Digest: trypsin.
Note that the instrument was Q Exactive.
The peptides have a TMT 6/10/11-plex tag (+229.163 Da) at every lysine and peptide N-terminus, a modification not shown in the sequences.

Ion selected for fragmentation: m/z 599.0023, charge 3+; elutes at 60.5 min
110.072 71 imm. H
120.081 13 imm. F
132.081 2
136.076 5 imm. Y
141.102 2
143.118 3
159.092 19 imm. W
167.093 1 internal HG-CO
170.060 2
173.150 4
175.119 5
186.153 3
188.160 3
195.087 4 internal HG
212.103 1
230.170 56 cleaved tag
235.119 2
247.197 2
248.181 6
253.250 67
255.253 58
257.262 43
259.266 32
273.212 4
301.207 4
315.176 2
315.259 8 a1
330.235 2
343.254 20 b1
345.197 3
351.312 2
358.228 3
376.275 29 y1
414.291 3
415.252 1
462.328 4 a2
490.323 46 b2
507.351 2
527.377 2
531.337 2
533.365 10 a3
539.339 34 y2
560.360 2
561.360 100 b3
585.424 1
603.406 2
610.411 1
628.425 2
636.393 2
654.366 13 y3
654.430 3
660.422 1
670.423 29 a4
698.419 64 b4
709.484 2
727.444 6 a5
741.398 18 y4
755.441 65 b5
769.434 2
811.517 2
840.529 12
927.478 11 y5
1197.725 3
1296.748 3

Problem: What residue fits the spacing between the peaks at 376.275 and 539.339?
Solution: The step is 163.064; tyrosine (Y) has residue mass 163.063 and matches it.

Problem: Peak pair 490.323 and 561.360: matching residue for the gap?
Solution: The residue matching the gap of 71.037 is alanine (A), residue mass 71.037.

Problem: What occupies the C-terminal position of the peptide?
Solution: Lysine, symbol K.

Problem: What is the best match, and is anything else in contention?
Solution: LFAHGIWSDYK (99%)